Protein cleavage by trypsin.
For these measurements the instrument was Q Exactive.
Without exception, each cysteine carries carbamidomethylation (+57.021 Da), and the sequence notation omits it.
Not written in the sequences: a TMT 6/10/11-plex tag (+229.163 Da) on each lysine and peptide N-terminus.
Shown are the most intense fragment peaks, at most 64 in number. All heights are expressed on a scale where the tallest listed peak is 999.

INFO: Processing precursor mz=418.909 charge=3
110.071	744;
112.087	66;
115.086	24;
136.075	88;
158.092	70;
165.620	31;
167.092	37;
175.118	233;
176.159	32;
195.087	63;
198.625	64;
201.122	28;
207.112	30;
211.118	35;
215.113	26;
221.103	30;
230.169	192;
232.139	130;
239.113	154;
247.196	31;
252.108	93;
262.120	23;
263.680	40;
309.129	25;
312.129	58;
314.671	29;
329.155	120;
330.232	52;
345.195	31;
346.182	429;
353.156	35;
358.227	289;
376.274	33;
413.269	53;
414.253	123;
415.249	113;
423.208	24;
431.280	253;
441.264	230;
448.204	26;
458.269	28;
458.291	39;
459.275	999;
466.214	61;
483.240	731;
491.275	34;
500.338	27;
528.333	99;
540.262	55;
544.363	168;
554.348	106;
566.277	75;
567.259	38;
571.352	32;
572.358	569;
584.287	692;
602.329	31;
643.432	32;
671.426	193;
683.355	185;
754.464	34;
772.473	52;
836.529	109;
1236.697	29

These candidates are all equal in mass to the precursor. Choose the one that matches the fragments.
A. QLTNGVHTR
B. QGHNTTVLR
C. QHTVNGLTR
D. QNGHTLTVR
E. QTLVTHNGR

QTLVTHNGR, choice E.

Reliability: 0.99
Labelled peaks:
175.118: y1
232.139: y2
346.182: y3
483.240: y4
584.287: y5
683.355: y6
358.227: b1
459.275: b2
572.358: b3
671.426: b4
772.473: b5
158.092: y1-NH3
215.113: y2-NH3
329.155: y3-NH3
466.214: y4-NH3
566.277: y5-H2O
567.259: y5-NH3
441.264: b2-H2O
554.348: b3-H2O
754.464: b5-H2O
330.232: a1
431.280: a2
544.363: a3
643.432: a4
201.122: int VT
211.118: int TH-CO
221.103: int TH-H2O
239.113: int TH
252.108: int HN
309.129: int HNG
353.156: int THN
110.071: imm H
112.087: imm R-NH3
230.169: tag ion